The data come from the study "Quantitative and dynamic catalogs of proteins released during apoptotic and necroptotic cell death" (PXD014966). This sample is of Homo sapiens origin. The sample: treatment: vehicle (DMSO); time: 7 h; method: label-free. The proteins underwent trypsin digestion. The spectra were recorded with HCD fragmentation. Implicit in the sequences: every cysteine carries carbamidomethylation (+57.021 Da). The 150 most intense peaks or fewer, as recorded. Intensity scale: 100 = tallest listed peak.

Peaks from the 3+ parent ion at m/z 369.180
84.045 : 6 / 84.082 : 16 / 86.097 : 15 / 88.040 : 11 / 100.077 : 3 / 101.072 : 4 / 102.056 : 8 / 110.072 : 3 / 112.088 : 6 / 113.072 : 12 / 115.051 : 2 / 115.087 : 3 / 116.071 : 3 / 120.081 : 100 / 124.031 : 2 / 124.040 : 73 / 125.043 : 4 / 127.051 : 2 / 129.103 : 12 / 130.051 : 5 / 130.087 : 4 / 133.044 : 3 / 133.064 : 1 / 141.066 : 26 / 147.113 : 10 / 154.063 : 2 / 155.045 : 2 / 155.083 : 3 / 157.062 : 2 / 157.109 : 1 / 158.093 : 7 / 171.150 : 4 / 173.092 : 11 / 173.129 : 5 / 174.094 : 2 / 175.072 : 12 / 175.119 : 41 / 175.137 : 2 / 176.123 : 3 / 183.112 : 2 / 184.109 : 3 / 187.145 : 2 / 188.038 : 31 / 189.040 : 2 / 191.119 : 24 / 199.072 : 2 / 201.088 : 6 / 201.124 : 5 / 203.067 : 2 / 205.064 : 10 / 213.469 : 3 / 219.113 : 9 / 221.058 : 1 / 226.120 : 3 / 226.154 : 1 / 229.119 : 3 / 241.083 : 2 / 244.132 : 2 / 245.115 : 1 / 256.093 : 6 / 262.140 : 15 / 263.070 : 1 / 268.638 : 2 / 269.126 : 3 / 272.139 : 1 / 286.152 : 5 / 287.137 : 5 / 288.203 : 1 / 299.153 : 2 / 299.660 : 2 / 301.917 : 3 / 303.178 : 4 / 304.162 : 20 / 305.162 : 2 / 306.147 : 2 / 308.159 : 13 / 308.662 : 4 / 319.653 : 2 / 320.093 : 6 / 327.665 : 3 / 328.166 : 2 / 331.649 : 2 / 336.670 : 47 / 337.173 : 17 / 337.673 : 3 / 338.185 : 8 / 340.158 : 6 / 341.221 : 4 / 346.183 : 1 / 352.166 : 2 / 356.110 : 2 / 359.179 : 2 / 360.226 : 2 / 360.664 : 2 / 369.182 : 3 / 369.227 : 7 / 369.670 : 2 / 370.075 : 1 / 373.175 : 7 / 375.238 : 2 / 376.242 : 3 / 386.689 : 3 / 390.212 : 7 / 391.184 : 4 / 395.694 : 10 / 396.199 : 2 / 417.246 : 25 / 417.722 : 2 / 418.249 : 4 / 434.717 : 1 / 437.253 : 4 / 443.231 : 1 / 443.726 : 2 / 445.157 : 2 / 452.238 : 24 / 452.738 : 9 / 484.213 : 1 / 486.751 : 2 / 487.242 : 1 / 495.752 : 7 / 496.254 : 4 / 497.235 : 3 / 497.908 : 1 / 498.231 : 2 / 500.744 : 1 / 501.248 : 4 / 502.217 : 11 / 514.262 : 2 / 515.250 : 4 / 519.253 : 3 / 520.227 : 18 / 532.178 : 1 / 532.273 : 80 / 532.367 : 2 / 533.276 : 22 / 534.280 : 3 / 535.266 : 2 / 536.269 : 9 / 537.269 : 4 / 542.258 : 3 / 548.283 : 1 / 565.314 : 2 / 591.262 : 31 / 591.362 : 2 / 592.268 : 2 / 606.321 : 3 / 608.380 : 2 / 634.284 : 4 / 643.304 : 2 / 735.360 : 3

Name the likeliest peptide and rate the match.
DSLRDESQR
Conf.: almost certain, 99%

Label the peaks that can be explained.
- 84.05: imm(E-H2O)
- 86.10: imm(L/I)
- 88.04: a1
- 101.07: imm(Q)
- 102.06: imm(E)
- 112.09: imm(R-NH3)
- 157.11: y1-H2O
- 158.09: y1-NH3
- 175.07: a2
- 175.12: y1
- 176.12: y1 iso1
- 203.07: b2
- 286.15: y2-NH3
- 303.18: y2
- 369.18: precursor 3+
- 386.69: y6-H2O 2+
- 390.21: y3
- 395.69: y6 2+
- 396.20: y6 2+ iso1
- 443.23: y7-H2O 2+
- 443.73: y7-NH3 2+
- 452.24: y7 2+
- 452.74: y7 2+ iso1
- 486.75: y8-H2O 2+
- 487.24: y8-NH3 2+
- 495.75: y8 2+
- 496.25: y8 2+ iso1
- 501.25: y4-H2O
- 519.25: y4
- 634.28: y5

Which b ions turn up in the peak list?
b2.